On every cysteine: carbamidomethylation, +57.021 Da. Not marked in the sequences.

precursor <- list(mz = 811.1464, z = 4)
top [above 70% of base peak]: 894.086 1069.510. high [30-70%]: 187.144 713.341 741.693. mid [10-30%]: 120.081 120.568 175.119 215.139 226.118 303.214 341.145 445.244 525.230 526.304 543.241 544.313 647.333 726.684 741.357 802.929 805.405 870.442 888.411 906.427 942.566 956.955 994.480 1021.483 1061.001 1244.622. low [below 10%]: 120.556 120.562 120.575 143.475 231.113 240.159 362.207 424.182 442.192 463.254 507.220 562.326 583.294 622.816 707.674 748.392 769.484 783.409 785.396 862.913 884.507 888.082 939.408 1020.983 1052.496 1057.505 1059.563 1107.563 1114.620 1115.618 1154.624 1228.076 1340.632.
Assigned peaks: y1 175.119; y2 303.214; y8 994.480; y9 1107.563; y10 1244.622; y10²⁺ 622.816; y13²⁺ 805.405; y14²⁺ 862.913; y15²⁺ 906.427; y16²⁺ 956.955; y18²⁺ 1020.983; y19²⁺ 1069.510; y19³⁺ 713.341; y22²⁺ 1228.076; y24²⁺ 1340.632; y24³⁺ 894.086; b2 215.139; b3 362.207; b4 463.254; b5 562.326; y19-NH3²⁺ 1061.001; b4-H2O 445.244; b5-H2O 544.313; a2 187.144; int. PQ 226.118; int. PQD 341.145; int. PQDT 442.192; int. PQDTT 543.241; imm F 120.081; y18²⁺ isotope 1021.483
Putative peptide: TIFTVPQDTTPGATSN[Deamidated]DLHHLVSVMCDKR
Confidence: almost certain, 98%
Formula: C138H221N39O47S2; Monoisotopic mass: 3240.5543 Da; Precursor error: +0.7 ppm; Bond coverage: 16 of 28; Taxon: Caenorhabditis elegans; Residues whose order the peaks leave open: T1-I2, P6-Q7, D8-T10, G12-A13, D17-H19, V22-D27

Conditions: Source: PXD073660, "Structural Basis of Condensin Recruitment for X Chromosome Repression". Biological source: Caenorhabditis elegans. Experimental condition: treatment: BS3 cross-linking; dose: 0.5 mM BS3; extract: in-gel trypsin digest of cross-linked bands. Protein digestion was performed with trypsin. Acquired on Orbitrap Ascend.